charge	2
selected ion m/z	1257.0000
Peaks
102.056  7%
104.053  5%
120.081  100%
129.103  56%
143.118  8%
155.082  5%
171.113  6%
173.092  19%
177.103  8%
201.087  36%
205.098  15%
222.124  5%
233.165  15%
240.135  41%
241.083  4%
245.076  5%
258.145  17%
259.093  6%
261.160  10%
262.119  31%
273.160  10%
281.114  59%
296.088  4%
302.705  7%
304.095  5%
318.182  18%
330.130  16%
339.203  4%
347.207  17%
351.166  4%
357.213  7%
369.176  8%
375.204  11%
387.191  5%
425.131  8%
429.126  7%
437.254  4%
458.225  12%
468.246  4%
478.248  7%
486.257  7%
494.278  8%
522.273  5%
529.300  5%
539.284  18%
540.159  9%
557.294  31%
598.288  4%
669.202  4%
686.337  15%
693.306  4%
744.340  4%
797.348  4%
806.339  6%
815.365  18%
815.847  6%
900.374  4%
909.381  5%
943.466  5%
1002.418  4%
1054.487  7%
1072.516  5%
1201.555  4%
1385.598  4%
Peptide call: AEEKVEEKEES(+79.97)DEDMGFGLFD, probability 0.99
Modified residues: phosphorylation on S11 | Theoretical neutral mass: 2511.9877 Da | Mass error: -0.9 ppm | Share of listed intensity explained: 73% | Backbone bonds with an ion: 10 of 20 | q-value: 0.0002 | Source protein: Large ribosomal subunit protein P1 (NCU08960, Q7S796) | Position in protein: 89-109 | Protein's organism: Neurospora crassa | Order not shown by the fragments: A1-E2, E7-K8, S11-G16, F17-L19, F20-D21
Assignments:
281.114  y(2)
598.288  y(5)
201.087  b(2)
330.130  b(3)
458.225  b(4)
557.294  b(5)
686.337  b(6)
943.466  b(8)
1072.516  b(9)
1201.555  b(10)
539.284  b(5)-H2O
1385.598  b(12)-H3PO4
693.306  b(12)-H3PO4^2+
909.381  b(16)-H3PO4^2+
173.092  a(2)
529.300  a(5)
143.118  int. GL-CO
171.113  int. GL
177.103  int. GF-CO
205.098  int. GF
233.165  int. LF-CO
240.135  int. EK-H2O
241.083  int. EE-H2O
245.076  int. DE
258.145  int. EK
259.093  int. EE
261.160  int. LF
262.119  int. GFG
304.095  int. DMG
318.182  int. FGL
339.203  int. EKV-H2O
357.213  int. EKV
369.176  int. EEK-H2O
375.204  int. GFGL
387.191  int. EEK
486.257  int. EEKV
102.056  imm(E)
104.053  imm(M)
120.081  imm(F)

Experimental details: Sampled organism(s): Neurospora crassa. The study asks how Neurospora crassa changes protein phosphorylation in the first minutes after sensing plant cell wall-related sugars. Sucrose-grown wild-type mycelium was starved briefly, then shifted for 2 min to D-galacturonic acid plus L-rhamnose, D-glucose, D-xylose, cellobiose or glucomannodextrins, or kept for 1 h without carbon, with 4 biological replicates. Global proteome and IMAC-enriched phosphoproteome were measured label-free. Sample details: strain: FGSC 2489; genotype: wild type; medium: Vogel's salts, pre-grown on 2% sucrose; treatment: D-glucose; dose: 2 mM; time: 2 minute; extract: IMAC phosphopeptide enrichment. The protease used was trypsin. Spectrometer: Q Exactive.